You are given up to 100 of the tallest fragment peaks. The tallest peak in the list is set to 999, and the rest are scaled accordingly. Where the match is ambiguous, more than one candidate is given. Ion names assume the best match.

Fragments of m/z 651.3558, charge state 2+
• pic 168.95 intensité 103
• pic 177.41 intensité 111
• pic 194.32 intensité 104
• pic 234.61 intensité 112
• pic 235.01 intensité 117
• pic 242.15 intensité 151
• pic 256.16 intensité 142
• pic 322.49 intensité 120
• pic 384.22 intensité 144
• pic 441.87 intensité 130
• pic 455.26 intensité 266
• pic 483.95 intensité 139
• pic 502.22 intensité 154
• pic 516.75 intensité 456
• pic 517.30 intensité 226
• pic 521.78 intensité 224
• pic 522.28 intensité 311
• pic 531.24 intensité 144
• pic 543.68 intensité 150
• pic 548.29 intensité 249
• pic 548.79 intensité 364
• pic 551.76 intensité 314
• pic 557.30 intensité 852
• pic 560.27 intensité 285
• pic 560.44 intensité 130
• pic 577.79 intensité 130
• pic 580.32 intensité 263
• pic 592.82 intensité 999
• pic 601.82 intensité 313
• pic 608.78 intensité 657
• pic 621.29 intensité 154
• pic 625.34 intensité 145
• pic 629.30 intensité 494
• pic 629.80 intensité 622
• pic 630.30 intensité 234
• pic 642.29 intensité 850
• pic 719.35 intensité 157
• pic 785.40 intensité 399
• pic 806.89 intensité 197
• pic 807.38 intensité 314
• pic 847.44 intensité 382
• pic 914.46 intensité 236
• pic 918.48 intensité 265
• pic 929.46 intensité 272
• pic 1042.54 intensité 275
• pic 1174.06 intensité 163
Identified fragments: 517.30 [y5], 719.35 [y7 +SD], 847.44 [y8 +K], 918.48 [y9 +A], 580.32 [y11^2 +LQ], 384.22 [b4], 455.26 [b5 +A], 785.40 [b8 +KSD], 914.46 [b9 +E], 1042.54 [b10 +K], 521.78 [b10^2], 557.30 [b11^2 +A], 592.82 [b12^2 +A], 548.29 [b11-18^2], 548.79 [b11-17^2]
Sequence: AALQAKSDEKAAV (99%)
Bonds covered: 9 of 12; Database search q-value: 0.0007; Protein match: Large ribosomal subunit protein uL4 (RPL4, P36578); Taxon: Homo sapiens; Measured neutral mass: 1300.697 Da; Stretches of unproven order: L3-Q4, S7-D8

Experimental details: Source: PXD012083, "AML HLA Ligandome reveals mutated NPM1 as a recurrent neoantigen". The sample material stems from Homo sapiens. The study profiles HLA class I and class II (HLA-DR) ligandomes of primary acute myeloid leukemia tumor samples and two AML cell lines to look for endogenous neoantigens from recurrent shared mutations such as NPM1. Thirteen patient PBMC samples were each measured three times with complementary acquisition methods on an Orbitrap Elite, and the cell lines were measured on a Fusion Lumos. The analysis was done without digesting the sample with a protease. Peptides were fragmented with CID.